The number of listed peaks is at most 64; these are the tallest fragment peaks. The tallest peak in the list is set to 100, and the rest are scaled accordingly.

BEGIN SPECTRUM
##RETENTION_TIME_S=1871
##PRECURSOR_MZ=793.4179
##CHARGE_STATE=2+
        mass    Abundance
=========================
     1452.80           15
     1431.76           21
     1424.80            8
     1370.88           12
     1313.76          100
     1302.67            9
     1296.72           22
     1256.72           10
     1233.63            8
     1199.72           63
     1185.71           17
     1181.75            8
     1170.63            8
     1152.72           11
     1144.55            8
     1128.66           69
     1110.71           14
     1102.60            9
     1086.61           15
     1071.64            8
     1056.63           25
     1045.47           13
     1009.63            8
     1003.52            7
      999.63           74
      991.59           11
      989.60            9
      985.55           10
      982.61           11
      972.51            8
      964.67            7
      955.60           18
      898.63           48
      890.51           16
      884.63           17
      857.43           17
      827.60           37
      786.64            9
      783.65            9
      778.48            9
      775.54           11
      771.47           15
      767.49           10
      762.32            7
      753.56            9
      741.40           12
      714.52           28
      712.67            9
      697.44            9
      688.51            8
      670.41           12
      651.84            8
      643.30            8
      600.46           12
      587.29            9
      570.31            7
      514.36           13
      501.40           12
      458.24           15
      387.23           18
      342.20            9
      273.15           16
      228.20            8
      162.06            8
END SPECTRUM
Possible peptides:
  (+57.02)-SQNAETALNVNVIR, leaning
Precursor neutral mass: 1584.821 Da
Fragment ions:
| m/z | ion |
|---|---|
| 273.15 | b2 |
| 387.23 | b3 or y3 |
| 458.24 | b4 |
| 501.40 | y4 |
| 570.31 | b5-NH3 |
| 587.29 | b5 |
| 600.46 | y5 |
| 670.41 | b6-H2O |
| 697.44 | y6-NH3 |
| 714.52 | y6 |
| 741.40 | b7-H2O |
| 827.60 | y7 |
| 898.63 | y8 |
| 982.61 | y9-NH3 |
| 999.63 | y9 |
| 1110.71 | y10-H2O |
| 1128.66 | y10 |
| 1199.72 | y11 |
| 1296.72 | y12-NH3 |
| 1313.76 | y12 |
| 1424.80 | y13-NH3 |

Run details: Sample details: run type: fraction series; organism: Candidatus Nanohaloarchaeum antarcticus with Halorubrum lacusprofundi (enrichment co-culture); material: cells (whole cell protein extract); extract: SDS-PAGE gel slice, in-gel trypsin digest; fraction: gel slice below 52 kDa. The enzyme used for digestion was trypsin. The instrument was Orbitrap Fusion Lumos. Fragment tolerance: 0.5 m/z.